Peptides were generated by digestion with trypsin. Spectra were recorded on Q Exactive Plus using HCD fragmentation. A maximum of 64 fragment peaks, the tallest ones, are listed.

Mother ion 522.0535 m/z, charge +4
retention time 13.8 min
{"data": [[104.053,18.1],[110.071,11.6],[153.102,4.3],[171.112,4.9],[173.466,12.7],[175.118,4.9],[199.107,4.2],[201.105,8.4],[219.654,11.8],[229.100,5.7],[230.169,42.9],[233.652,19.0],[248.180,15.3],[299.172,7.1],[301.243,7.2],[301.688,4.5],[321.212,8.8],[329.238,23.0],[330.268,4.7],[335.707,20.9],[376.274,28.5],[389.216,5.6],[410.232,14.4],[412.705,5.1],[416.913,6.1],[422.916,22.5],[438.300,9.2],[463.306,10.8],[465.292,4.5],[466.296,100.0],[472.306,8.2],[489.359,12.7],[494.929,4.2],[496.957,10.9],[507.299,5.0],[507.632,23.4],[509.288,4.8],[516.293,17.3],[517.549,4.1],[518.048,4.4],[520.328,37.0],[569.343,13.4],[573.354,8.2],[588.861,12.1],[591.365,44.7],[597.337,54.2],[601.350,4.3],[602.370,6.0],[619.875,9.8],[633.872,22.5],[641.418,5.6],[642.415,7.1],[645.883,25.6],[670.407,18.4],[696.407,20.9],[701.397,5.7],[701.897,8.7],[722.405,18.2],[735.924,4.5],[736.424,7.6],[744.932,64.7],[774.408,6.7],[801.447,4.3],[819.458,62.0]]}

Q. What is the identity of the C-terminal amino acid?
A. Lysine (K)

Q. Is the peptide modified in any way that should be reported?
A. The answer is yes: a TMT 6/10/11-plex tag on the N-terminus, a TMT 6/10/11-plex tag on K7 and a TMT 6/10/11-plex tag on K13.

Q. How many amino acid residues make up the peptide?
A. The peptide has 13 residues.

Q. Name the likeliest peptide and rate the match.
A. [TMT6plex]-VHMPTNK[TMT6plex]PMAGSK[TMT6plex] (0.99)

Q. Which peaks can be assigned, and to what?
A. b2 at 466.296 | y10^2 at 744.932 | y6 at 819.458 | b3 at 597.337 | y4 at 591.365 | intact tag at 230.169 | y3 at 520.328 | y1 at 376.274 | y8^2 at 645.883 | b1 at 329.238 | b7^3 at 422.916 | b7^2 at 633.872 | y9^2 at 696.407 | b2^2 at 233.652 | PTNK[TMT6plex] internal at 670.407 | y5 at 722.405 | imm(M) at 104.053 | y6^2 at 410.232 | a3 at 569.343 | y7^2 at 588.861 | imm(H) at 110.071 | y10^3 at 496.957 | y2 at 463.306 | a2 at 438.300 | MP-CO internal at 201.105 | y4-H2O at 573.354 | NK[TMT6plex] internal at 472.306 | y10-NH3^2 at 736.424 | a1 at 301.243 | b3^2 at 299.172 | MP internal at 229.100 | b5-H2O^2 at 389.216 | PT-CO internal at 171.112 | y10-H2O^2 at 735.924 | y6-H2O at 801.447 | PT internal at 199.107 | parent-H2O^4 at 517.549